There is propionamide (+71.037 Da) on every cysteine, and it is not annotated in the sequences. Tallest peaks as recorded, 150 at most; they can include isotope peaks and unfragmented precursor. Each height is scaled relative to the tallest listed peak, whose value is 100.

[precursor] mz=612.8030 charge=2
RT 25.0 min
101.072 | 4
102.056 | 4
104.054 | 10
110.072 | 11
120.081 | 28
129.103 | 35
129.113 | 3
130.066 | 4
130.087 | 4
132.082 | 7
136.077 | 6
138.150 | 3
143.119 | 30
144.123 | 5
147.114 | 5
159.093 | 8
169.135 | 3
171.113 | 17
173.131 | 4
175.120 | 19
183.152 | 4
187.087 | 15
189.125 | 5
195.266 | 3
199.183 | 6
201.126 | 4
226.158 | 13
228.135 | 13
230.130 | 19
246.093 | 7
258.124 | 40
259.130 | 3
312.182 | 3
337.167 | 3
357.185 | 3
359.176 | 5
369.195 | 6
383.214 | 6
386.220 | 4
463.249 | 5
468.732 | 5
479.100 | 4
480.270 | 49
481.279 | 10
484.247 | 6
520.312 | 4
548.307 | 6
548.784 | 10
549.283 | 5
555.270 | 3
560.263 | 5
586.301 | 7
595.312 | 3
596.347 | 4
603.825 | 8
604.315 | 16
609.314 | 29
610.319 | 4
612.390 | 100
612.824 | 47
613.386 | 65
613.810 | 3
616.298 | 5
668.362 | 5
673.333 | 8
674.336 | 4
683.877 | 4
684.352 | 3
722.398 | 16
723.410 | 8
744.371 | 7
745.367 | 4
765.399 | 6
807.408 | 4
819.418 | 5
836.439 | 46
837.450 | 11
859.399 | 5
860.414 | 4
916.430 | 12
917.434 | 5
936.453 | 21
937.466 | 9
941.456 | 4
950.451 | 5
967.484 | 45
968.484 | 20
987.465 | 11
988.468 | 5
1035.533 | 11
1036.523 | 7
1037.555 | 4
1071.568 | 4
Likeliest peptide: AWMNLEPAHR
Confidence in the match: confident, 99%
Lower-ranked matches: none in contention
Monoisotopic mass: 1223.5870 Da
Explained intensity: 37%
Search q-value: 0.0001
Neutral mass: 1223.591 Da
Residues the ladder does not order: A1-W2
Peak annotations:
175.120  y1
312.182  y2
383.214  y3
480.270  y4
609.314  y5
722.398  y6
836.439  y7
967.484  y8
484.247  y8^2+
258.124  b2
616.298  b5
463.249  y4-NH3
819.418  y7-NH3
950.451  y8-NH3
230.130  a2
228.135  NL internal
246.093  MN internal
359.176  MNL internal
102.056  imm. E
104.054  imm. M
110.072  imm. H
129.113  imm. R
159.093  imm. W
259.130  b2 isotope
610.319  y5 isotope
837.450  y7 isotope
968.484  y8 isotope

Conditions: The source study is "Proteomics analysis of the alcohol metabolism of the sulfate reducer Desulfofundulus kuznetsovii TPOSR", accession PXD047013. The sample under study is from Desulfofundulus sp. TPOSR. The sample: strain: TPOSR (DSM 110707); genome: GCF_011393055.1; material: cells; treatment: lactate (20 mM) as electron donor; time: mid-exponential phase. enzyme=trypsin. Precursors were fragmented using HCD; instrument: Orbitrap Exploris 480.